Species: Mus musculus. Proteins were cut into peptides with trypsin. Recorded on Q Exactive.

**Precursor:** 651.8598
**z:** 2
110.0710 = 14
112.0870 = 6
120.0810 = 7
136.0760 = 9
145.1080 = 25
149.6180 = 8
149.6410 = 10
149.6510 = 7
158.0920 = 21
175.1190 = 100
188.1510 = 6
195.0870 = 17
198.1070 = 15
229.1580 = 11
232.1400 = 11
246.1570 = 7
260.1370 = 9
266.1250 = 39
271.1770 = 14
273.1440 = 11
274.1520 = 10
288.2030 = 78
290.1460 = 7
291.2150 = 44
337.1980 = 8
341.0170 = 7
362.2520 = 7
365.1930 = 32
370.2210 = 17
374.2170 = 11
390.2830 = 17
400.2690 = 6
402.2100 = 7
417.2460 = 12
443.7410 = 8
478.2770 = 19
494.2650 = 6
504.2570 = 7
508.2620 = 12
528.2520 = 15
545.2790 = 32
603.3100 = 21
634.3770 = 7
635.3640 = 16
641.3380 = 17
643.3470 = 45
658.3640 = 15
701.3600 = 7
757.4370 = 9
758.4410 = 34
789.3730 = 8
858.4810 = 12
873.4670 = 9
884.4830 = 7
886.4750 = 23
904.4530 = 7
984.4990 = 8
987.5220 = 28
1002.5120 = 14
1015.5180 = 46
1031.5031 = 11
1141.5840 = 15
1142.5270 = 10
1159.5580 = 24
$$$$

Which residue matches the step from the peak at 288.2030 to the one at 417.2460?
A difference of 129.0430 is observed; it matches glutamate (E), residue mass 129.0426.

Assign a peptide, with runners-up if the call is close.
(itraq4)-REDLVEEIR (confidence 0.99)

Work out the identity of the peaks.
175.1190 is y1; 288.2030 is y2; 417.2460 is y3; 758.4410 is y6; 873.4670 is y7; 1002.5120 is y8; 545.2790 is b3; 658.3640 is b4; 757.4370 is b5; 886.4750 is b6; 443.7410 is b6++; 1015.5180 is b7; 508.2620 is b7++; 158.0920 is y1-NH3; 271.1770 is y2-NH3; 984.4990 is y8-H2O; 528.2520 is b3-NH3; 641.3380 is b4-NH3; 858.4810 is a6; 987.5220 is a7; 643.3470 is precursor-NH3++; 112.0870 is Imm-R-NH3; 145.1080 is whole tag

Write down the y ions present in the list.
y1, y2, y3, y6, y7 and y8.

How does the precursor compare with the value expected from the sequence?
That is an error of -0.8 ppm, since the calculated m/z is 651.8603.

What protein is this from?
Histidine--tRNA ligase, cytoplasmic (Hars1, Q61035), residues 491 to 499 (other genes whose proteins hold it: 1).